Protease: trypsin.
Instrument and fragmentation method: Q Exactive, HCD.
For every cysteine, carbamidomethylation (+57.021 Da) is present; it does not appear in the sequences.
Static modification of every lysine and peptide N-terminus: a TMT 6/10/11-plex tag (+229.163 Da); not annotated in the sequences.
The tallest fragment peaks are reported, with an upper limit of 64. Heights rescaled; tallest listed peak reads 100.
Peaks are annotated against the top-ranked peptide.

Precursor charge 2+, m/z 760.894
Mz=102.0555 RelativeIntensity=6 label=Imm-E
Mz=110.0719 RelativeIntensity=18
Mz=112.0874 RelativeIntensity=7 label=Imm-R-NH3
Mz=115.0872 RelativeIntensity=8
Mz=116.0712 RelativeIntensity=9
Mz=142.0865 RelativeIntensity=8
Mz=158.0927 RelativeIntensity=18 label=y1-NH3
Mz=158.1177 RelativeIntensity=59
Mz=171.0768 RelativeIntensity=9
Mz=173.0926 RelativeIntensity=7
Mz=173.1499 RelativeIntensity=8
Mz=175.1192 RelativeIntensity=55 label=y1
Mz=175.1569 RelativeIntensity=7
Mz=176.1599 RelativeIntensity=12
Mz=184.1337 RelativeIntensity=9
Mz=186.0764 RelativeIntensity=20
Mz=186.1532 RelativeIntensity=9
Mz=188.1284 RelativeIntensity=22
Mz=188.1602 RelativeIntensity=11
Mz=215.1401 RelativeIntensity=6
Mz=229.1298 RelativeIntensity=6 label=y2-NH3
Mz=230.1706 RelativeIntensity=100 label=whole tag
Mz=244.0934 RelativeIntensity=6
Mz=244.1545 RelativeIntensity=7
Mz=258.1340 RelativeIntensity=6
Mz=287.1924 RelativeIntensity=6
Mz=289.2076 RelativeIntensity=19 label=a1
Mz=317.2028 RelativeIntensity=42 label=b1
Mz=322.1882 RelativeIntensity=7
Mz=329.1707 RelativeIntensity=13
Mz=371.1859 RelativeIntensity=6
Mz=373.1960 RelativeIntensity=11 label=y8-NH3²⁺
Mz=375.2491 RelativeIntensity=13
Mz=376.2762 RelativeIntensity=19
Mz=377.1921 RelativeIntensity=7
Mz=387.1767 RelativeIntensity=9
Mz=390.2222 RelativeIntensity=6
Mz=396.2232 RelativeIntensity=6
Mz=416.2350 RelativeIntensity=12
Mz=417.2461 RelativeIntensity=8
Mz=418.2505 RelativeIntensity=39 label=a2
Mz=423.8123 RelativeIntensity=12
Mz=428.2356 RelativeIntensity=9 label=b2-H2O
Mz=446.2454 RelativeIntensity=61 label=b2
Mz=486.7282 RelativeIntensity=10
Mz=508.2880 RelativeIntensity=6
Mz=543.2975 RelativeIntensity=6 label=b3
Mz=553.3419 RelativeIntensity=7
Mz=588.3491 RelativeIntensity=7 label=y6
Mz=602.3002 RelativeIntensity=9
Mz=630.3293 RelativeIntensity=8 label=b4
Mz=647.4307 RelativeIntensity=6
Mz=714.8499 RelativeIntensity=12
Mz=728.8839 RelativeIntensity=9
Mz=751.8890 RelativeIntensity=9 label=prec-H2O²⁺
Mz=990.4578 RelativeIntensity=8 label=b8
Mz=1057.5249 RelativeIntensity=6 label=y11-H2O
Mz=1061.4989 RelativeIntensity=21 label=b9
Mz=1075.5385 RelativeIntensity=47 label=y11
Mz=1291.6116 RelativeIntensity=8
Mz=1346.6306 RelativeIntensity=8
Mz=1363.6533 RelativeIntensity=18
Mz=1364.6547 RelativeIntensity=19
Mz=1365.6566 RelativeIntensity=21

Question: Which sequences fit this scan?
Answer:
1. SEPSESSGAITAR: 99%

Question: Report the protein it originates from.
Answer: Titin (Ttn, A2ASS6), residues 26476 to 26488.

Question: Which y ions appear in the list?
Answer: y1, y6 and y11.

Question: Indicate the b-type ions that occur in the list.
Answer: b1, b2, b3, b4, b8 and b9.

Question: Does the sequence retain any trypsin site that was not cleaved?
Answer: Missed sites: 0.